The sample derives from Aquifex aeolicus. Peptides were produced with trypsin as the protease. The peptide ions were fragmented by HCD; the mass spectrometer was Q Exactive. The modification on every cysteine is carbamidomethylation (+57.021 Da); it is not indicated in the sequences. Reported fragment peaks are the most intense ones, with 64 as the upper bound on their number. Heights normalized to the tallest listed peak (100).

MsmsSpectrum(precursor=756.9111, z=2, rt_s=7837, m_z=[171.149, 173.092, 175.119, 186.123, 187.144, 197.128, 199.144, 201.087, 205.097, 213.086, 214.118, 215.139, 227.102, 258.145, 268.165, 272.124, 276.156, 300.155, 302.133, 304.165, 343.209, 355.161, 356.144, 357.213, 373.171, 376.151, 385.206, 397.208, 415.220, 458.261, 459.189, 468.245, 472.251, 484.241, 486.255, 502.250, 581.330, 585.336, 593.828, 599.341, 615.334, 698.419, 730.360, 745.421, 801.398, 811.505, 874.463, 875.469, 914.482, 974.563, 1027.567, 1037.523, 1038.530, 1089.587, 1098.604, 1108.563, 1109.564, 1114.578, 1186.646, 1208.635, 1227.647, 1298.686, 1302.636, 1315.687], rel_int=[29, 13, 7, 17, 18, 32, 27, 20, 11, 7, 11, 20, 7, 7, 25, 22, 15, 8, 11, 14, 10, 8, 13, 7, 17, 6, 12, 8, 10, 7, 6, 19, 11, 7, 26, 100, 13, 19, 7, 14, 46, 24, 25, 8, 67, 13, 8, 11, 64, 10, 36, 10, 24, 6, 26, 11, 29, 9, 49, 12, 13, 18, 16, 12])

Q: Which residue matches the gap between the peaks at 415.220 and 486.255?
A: The two peaks differ by 71.035; this matches alanine (A), residue mass 71.037.

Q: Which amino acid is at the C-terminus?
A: K (lysine).

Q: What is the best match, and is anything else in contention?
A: LTAEALIADLPEEK
Est. probability: 99%

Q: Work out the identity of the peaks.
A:
* 502.250 = y4
* 801.398 = y7
* 914.482 = y8
* 615.334 = y5
* 1027.567 = y9
* 197.128 = b2-H2O
* 1098.604 = y10
* 486.255 = b5
* 730.360 = y6
* 268.165 = b3-H2O
* 272.124 = int. AEA
* 215.139 = b2
* 201.087 = int. AE
* 468.245 = b5-H2O
* 187.144 = a2
* 1298.686 = y12
* 373.171 = int. TAEA
* 276.156 = y2
* 599.341 = b6
* 581.330 = b6-H2O
* 356.144 = int. PEE
* 173.092 = int. TA
* 1227.647 = y11
* 385.206 = int. AEAL
* 302.133 = int. TAE
* 415.220 = b4
* 300.155 = int. IAD
* 397.208 = b4-H2O
* 458.261 = a5
* 227.102 = int. PE
* 258.145 = y2-H2O
* 484.241 = y4-H2O

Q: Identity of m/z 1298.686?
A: The identity of the m/z 1298.686 peak is y12: the last 12 residues (AEALIADLPEEK), charge 1+.

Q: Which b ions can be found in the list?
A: b2, b4, b5 and b6.

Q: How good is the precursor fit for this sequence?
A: The mass error is -0.4 ppm, as the calculated m/z is 756.9114.